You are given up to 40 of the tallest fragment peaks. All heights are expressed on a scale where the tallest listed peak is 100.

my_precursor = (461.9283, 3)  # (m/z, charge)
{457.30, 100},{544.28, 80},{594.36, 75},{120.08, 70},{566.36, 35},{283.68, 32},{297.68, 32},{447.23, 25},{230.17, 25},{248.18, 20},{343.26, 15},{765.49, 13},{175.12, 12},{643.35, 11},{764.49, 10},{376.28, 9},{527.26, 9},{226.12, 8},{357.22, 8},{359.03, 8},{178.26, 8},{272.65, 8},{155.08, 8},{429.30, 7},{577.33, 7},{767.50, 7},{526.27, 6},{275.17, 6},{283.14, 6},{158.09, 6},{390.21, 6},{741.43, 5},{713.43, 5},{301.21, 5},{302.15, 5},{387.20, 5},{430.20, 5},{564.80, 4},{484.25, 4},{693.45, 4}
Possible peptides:
* (+229.16)-LNHFVPGAGSR (99%)
Calculated monoisotopic mass: 1382.7622 Da | Precursor error: +0.6 ppm | Bonds covered: 8 of 10 | Observed mass: 1382.763 Da | Order taken from the database: A8-S10
Assignments: 457.30 [b2], 544.28 [y6], 594.36 [b3], 120.08 [immonium F], 566.36 [a3], 297.68 [b3^2+], 447.23 [y5], 230.17 [intact tag], 343.26 [b1], 175.12 [y1], 643.35 [y7], 527.26 [y6-NH3], 226.12 [int. PGA], 272.65 [y6^2+], 155.08 [int. PG], 429.30 [a2], 577.33 [b3-NH3], 526.27 [y6-H2O], 283.14 [int. PGAG], 158.09 [y1-NH3], 390.21 [y4], 741.43 [b4], 713.43 [a4], 302.15 [y3-NH3], 387.20 [y8-NH3^2+], 430.20 [y5-NH3]

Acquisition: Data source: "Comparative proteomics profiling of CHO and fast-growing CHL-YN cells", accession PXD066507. This one is from Cricetulus griseus. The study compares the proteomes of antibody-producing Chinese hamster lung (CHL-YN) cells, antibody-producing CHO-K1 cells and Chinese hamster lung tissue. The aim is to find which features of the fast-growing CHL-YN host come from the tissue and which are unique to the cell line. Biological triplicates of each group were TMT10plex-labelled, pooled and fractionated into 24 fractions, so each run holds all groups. Digested with trypsin. MS2 spectra: HCD, acquired on Orbitrap Fusion Lumos.